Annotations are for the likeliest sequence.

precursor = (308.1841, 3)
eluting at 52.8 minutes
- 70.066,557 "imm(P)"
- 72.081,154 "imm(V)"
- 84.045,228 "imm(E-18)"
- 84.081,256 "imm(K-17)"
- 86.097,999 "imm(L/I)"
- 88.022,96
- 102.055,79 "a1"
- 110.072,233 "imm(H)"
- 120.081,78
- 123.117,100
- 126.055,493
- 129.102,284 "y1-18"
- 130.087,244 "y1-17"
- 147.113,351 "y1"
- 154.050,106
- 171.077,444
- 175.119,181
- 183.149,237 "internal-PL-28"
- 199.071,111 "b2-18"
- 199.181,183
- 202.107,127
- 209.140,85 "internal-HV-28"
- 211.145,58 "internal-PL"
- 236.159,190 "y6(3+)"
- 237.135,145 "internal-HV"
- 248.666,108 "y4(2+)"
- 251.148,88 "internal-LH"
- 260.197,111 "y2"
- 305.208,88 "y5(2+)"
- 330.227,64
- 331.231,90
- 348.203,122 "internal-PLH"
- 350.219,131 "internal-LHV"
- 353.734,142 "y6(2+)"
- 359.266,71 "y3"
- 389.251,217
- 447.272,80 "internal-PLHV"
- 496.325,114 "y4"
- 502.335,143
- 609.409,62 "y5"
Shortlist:
1) ESPLHVLK [almost certain, 99%]
PTMs: none | Explained intensity: 70% | Bond coverage: 6 of 7 | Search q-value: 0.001 | Organism: Caenorhabditis elegans | Stretches of unproven order: E1-S2

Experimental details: The study covers Caenorhabditis elegans and Homo sapiens. The digestion used trypsin. Note that the data were acquired on Q Exactive HF with HCD fragmentation.